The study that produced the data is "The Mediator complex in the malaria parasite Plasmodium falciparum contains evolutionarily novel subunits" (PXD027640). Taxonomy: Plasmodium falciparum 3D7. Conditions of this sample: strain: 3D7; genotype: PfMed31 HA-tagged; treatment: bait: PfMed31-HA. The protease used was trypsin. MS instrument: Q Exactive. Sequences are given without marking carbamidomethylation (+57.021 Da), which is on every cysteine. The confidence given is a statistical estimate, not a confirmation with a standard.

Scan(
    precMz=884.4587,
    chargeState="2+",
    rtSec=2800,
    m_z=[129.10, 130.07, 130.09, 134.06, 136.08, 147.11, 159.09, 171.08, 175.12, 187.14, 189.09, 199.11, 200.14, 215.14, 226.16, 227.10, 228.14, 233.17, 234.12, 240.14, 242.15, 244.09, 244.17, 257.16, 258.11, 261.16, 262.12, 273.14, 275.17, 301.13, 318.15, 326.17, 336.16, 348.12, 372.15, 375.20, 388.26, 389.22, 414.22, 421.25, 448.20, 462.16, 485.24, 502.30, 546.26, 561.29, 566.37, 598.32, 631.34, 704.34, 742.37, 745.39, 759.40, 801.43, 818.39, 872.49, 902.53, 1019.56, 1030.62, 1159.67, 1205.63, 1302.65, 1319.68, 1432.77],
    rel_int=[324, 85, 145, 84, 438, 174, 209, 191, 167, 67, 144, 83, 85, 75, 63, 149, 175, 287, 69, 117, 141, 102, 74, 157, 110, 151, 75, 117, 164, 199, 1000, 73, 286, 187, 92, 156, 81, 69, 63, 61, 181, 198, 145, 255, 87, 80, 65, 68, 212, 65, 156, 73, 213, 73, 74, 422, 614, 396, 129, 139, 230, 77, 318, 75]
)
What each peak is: 147.11: y1, 275.17: y2, 388.26: y3, 502.30: y4, 631.34: y5, 759.40: y6, 872.49: y7, 1019.56: y8, 1205.63: y9, 1319.68: y10, 1432.77: y11, 189.09: b2, 336.16: b3, 129.10: y1-H2O, 130.09: y1-NH3, 257.16: y2-H2O, 742.37: y6-NH3, 1302.65: y10-NH3, 171.08: b2-H2O, 318.15: b3-H2O, 546.26: b5-NH3, 200.14: int IN-CO, 228.14: int IN, 233.17: int FI-CO, 242.15: int LQ, 244.09: int EN, 258.11: int QE, 261.16: int FI, 273.14: int NW-CO, 301.13: int NW, 372.15: int QEN, 375.20: int FIN, 389.22: int FLQ, 414.22: int INW, 448.20: int NWF, 485.24: int LQEN, 561.29: int FINW, 159.09: imm. W
Best hit: STFINWFLQENIQK
Match confidence: very high
Modifications: none | Mass error: +2.1 ppm | Taxon: Plasmodium falciparum | Neutral mass: 1766.903 Da | Residues whose order the peaks leave open: S1-T2